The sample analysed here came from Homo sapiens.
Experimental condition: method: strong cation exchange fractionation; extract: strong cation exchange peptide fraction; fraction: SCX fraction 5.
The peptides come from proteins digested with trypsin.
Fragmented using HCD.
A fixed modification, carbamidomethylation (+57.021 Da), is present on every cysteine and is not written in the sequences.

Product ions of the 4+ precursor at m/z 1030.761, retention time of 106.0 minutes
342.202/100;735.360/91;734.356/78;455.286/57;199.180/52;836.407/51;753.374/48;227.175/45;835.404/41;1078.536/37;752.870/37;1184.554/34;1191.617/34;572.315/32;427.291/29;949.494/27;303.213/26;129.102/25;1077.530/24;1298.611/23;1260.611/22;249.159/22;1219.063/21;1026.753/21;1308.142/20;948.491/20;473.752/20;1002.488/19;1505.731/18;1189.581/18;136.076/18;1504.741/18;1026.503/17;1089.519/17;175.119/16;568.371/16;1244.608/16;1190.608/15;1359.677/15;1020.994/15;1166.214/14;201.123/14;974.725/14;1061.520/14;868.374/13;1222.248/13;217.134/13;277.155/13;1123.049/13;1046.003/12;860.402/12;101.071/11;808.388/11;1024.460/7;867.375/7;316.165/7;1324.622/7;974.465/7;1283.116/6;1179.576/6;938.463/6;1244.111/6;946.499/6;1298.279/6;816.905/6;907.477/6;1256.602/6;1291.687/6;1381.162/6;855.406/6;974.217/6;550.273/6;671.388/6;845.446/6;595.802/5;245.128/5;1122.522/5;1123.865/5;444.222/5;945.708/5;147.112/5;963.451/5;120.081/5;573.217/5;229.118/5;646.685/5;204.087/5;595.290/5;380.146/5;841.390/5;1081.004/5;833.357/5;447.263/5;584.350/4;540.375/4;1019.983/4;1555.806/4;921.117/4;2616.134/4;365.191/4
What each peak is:
147.112 y1 +K
303.213 y2 +R
572.315 y5 +GPD
671.388 y6 +V
845.446 y8 +SS
946.499 y9 +T
473.752 y9++
316.165 y9+++
1061.520 y10 +D
1189.581 y11 +Q
595.290 y11++
1260.611 y12 +A
1504.741 y14 +PF
752.870 y14++
816.905 y15++ +Q
1002.488 y18++ +ELE
1046.003 y19++ +S
1089.519 y20++ +S
855.406 y23+++ +KEE
1122.522 y30+++
1184.554 y32+++ +GE
1222.248 y33+++ +L
1298.279 y35+++ +DI
227.175 b2 +IL
342.202 b3 +D
455.286 b4 +I
568.371 b5 +L
1359.677 b12
1555.806 b14 +PV
1123.049 b20++
1244.111 b22++ +LE
1308.142 b23++ +Q
129.102 y1-H2O
808.388 y15-NH3++
1081.004 y20-NH3++
199.180 a2
427.291 a4
540.375 a5
201.123 int LD-CO
217.134 int PF-CO
229.118 int LD
245.128 int PF
444.222 int QPFA
101.071 imm(Q)
120.081 imm(F)
753.374 y14++ 13C
1244.608 b22++ 13C
1298.611 y35+++ 13C
Peptide: ILDILGETCKSEPVKEESSELEQPFAQDTSSVGPDRK as its M+1 isotope
Confidence: 90%
Next best: none in contention
Modified residues: only the fixed ones
Formula: C175H284N46O66S
Calculated mass: 4118.0001 Da
Neutral mass: 4119.015 Da (M+1 peak)
Residues the ladder does not order: G6-E7, T8-E12, P13-V14, K15-E17, L21-E22, P24-F25, G33-D35